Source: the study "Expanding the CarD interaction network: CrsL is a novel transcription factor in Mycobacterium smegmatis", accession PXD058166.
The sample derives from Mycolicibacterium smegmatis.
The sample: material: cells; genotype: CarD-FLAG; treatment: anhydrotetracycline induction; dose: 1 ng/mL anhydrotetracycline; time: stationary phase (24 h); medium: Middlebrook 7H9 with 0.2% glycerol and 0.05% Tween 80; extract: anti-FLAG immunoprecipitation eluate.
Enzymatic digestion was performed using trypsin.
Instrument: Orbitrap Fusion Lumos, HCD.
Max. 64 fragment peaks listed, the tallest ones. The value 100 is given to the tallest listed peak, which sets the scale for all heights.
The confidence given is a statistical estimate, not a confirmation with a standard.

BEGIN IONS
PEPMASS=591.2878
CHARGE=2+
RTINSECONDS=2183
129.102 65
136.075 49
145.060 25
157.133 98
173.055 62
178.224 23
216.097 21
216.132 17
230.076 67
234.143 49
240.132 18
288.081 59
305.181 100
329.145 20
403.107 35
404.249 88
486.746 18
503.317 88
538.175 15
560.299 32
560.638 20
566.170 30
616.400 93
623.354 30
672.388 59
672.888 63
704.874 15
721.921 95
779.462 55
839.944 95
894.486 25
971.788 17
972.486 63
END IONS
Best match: DGDDYLVVASK
Confidence in the match: 99%
PTMs: none
Chemical formula: C51H80N12O20
Explained intensity: 53%
Organism: Mycolicibacterium smegmatis
Neutral mass: 1180.561 Da
Order not shown by the fragments: D1-G2, S10-K11
Assignments:
y1-H2O	129.102
Y immonium	136.075
a2	145.060
b2	173.055
y2-H2O	216.132
y2	234.143
b3	288.081
y3	305.181
b4	403.107
y4	404.249
y5	503.317
a5	538.175
b5	566.170
y6	616.400
y7	779.462
y8	894.486